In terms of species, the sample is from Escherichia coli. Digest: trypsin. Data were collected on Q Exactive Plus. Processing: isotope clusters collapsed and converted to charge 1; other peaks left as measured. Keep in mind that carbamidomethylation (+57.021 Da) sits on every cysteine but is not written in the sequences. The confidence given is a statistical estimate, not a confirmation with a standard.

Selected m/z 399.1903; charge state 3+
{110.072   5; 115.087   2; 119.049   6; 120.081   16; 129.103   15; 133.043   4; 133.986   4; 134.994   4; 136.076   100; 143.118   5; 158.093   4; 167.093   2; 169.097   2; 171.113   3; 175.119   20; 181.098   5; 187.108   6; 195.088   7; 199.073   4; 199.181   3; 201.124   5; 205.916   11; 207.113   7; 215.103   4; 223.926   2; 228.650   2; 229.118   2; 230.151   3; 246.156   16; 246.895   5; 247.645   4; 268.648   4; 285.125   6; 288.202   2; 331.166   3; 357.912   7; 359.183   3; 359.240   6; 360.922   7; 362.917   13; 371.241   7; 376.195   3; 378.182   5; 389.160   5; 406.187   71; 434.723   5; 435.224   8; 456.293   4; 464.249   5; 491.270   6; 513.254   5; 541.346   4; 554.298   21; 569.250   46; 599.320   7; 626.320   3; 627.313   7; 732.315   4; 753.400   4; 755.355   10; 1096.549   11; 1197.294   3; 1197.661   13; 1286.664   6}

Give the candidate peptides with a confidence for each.
TKSFYYCAR (0.98)

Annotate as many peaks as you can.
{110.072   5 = ?; 115.087   2 = ?; 119.049   6 = ?; 120.081   16 = immonium F; 129.103   15 = ?; 133.043   4 = immonium C(cam); 133.986   4 = ?; 134.994   4 = ?; 136.076   100 = immonium Y; 143.118   5 = ?; 158.093   4 = y1-NH3; 167.093   2 = ?; 169.097   2 = ?; 171.113   3 = ?; 175.119   20 = y1; 181.098   5 = ?; 187.108   6 = ?; 195.088   7 = ?; 199.073   4 = ?; 199.181   3 = ?; 201.124   5 = ?; 205.916   11 = ?; 207.113   7 = ?; 215.103   4 = ?; 223.926   2 = ?; 228.650   2 = ?; 229.118   2 = ?; 230.151   3 = b2; 246.156   16 = y2; 246.895   5 = ?; 247.645   4 = ?; 268.648   4 = ?; 285.125   6 = ?; 288.202   2 = ?; 331.166   3 = ?; 357.912   7 = ?; 359.183   3 = ?; 359.240   6 = ?; 360.922   7 = ?; 362.917   13 = ?; 371.241   7 = ?; 376.195   3 = ?; 378.182   5 = ?; 389.160   5 = y3-NH3; 406.187   71 = y3; 434.723   5 = ?; 435.224   8 = ?; 456.293   4 = ?; 464.249   5 = b4; 491.270   6 = ?; 513.254   5 = ?; 541.346   4 = ?; 554.298   21 = ?; 569.250   46 = y4; 599.320   7 = a5; 626.320   3 = ?; 627.313   7 = b5; 732.315   4 = y5; 753.400   4 = ?; 755.355   10 = ?; 1096.549   11 = ?; 1197.294   3 = ?; 1197.661   13 = ?; 1286.664   6 = ?}

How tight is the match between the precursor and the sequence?
The theoretical value, m/z 399.1903, yields a relative error of -0.1 ppm.

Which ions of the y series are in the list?
y1, y2, y3, y4 and y5.

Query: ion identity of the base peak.
m/z 136.076, ion immonium Y, the immonium ion of tyrosine.

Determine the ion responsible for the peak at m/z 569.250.
The annotation at m/z 569.250 is y4, which stands for the last 4 residues (YCAR), charge 1+.